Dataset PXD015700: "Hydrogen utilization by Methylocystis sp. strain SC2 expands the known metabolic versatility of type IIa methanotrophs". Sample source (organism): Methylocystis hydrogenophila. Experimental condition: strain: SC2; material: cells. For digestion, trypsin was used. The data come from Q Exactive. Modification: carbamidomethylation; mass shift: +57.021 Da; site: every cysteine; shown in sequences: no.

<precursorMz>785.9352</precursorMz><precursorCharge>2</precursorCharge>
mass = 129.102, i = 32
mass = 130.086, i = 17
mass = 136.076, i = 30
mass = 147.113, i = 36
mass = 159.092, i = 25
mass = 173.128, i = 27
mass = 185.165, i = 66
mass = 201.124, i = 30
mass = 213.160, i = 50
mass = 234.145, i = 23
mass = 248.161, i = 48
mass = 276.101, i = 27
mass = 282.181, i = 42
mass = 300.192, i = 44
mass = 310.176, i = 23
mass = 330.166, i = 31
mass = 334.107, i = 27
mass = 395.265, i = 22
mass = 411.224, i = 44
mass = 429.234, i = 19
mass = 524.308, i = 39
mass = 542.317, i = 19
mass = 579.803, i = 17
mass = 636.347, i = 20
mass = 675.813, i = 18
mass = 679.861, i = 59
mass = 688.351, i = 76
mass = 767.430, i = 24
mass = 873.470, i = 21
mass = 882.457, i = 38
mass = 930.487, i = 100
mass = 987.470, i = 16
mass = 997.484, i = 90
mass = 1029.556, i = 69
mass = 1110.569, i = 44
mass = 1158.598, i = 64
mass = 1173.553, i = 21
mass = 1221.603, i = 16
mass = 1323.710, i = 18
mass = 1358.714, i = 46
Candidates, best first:
* LVSIEVGGKPLDDTK - 99%
Modified residues: none | Molecular formula: C69H119N17O24 | Monoisotopic mass: 1569.8614 Da | Precursor mass error: -3.5 ppm | Intensity explained: 68% | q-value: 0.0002 | Order not fixed by the main ion series: L1-V2, G8-K9, P10-D13
Ion assignments: 129.102 y1-H2O | 130.086 y1-NH3 | 147.113 y1 | 173.128 internal SI-CO | 185.165 a2 | 201.124 internal SI | 213.160 b2 | 248.161 y2 | 282.181 b3-H2O | 300.192 b3 | 330.166 internal SIE | 395.265 b4-H2O | 429.234 internal VSIE | 524.308 b5-H2O | 542.317 b5 | 579.803 y11^2 | 636.347 y12^2 | 679.861 y13^2 | 688.351 y6 | 873.470 y8 | 930.487 y9 | 1029.556 y10 | 1158.598 y11 | 1323.710 b13 | 1358.714 y13